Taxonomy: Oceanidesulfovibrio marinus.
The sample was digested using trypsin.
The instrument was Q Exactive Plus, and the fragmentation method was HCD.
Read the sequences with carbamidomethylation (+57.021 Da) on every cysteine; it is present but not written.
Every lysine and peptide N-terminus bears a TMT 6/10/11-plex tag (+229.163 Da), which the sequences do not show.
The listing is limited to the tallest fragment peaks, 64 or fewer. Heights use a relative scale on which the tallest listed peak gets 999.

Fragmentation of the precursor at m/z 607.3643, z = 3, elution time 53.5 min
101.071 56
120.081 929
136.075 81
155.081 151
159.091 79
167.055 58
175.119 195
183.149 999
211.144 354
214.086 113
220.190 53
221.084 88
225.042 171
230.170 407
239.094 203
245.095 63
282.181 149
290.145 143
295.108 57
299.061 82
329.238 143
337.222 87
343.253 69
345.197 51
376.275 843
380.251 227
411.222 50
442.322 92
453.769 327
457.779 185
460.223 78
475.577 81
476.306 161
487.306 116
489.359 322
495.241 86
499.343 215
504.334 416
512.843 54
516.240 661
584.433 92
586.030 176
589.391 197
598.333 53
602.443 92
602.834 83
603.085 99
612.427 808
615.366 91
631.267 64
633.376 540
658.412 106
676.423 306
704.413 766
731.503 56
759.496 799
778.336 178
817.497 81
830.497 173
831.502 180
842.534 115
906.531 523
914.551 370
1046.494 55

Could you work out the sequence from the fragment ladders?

The precursor m/z of 607.3643 at charge 3+ translates to a neutral mass of 1819.071 Da.

Series: y; read from: C-terminus; start: water plus a proton (19.018):
y1 376.275: +357.257 = K(+229.16)
y2 504.334: +128.059 = Q
y3 633.376: +129.042 = E
y4 704.413: +71.037 = A
y5 817.497: +113.084 = L/I
y6 914.551: +97.054 = P
From the final y ion to the whole peptide (MH+): 905.53 = an unread stretch

The b ladder begins at 1.007 (a proton) and is read from the N-terminus:
b1 343.253: +342.246 = L/I with the terminal +229.16
b2 442.322: +99.069 = V
b3 499.343: +57.021 = G
b4 612.427: +113.084 = L/I
b5 759.496: +147.069 = F
b6 906.531: +147.035 = M(+15.99)

The peptide comes out as LVGIFM(ox)PLAEQK, calculated mass 1819.068 Da. The ladders do not distinguish L from I.

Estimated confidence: 99%
Assigned peaks:
101.071 immonium Q
120.081 immonium F
183.149 int PL-CO
211.144 int PL
230.170 tag ion
245.095 int M(ox)P
282.181 int PLA
343.253 b1
376.275 y1
411.222 int PLAE
442.322 b2
457.779 y6^2
487.306 y2-NH3
499.343 b3
504.334 y2
584.433 a4
586.030 prec-CH4SO^3
612.427 b4
615.366 y3-H2O
633.376 y3
704.413 y4
731.503 a5
759.496 b5
817.497 y5
842.534 b6-CH4SO
906.531 b6
914.551 y6
Probable co-eluting peptide: VFLSPGPIFDPEDR (3+), giving y1 175.119, y2 290.145, b2 476.306, y4 516.240, b3 589.391, y5 631.267, b4 676.423, y6 778.336, b6 830.497